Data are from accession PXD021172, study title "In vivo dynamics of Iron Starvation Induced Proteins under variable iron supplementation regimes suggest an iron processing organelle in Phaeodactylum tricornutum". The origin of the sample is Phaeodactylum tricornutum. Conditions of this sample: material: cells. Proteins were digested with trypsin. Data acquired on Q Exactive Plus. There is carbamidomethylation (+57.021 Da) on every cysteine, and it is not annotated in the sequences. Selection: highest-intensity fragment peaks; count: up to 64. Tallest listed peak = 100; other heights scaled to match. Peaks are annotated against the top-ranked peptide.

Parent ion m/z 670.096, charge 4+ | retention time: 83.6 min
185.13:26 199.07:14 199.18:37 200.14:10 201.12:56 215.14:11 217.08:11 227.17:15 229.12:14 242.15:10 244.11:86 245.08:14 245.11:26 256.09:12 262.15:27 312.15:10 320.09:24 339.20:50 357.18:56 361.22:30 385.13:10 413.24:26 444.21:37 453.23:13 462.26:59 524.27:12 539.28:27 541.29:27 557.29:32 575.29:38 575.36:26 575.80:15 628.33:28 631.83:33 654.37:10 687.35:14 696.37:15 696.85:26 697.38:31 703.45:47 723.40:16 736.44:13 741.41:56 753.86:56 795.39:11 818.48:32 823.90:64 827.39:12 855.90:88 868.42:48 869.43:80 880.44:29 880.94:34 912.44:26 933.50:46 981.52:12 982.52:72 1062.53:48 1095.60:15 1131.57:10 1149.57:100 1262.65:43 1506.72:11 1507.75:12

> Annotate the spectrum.
y2 +SR at 262.15, y3 +V at 361.22, y4 +T at 462.26, y5 +L at 575.36, y6 +K at 703.45, y7 +D at 818.48, y8 +D at 933.50, y9 +E at 1062.53, y10 +S at 1149.57, y10^2+ at 575.29, y11 +L at 1262.65, y11^2+ at 631.83, y13 +DE at 1506.72, y13^2+ at 753.86, y14^2+ +M[+15.9949] at 827.39, y15^2+ +G at 855.90, y16^2+ +L at 912.44, b2 +SL at 201.12, b4 +QD at 444.21, b5 +I at 557.29, b7 +IA at 741.41, y10-H2O at 1131.57, y12-H2O^2+ at 687.35, y14-CH4SO^2+ at 795.39, y15-CH4SO^2+ at 823.90, y16-CH4SO^2+ at 880.44, b3-NH3 at 312.15, b5-H2O at 539.28, b7-H2O at 723.40, internal IA at 185.13, internal SE-H2O at 199.07, internal II-CO at 199.18, internal LT at 215.14, internal SE at 217.08, internal II at 227.17, internal DI at 229.12, internal LQ at 242.15, internal DE at 245.08, internal GM[+15.9949]D at 320.09, internal LQD at 357.18, internal DIIA at 413.24, y16-CH4SO^2+ M+1 at 880.94

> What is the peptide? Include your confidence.
SLQDIIAILGM[+15.9949]DELSEDDKLTVSR
Match confidence: 99%

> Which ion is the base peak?
The signal at m/z 1149.57 is annotated y10: the last 10 residues (SEDDKLTVSR), charge 1+.

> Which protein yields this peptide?
ATP synthase subunit beta (atpB, B7FS46), residues 409 to 432.

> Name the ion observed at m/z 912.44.
The ion observed at m/z 912.44 is y16^2+. It represents the last 16 residues (LGMDELSEDDKLTVSR), charge 2+.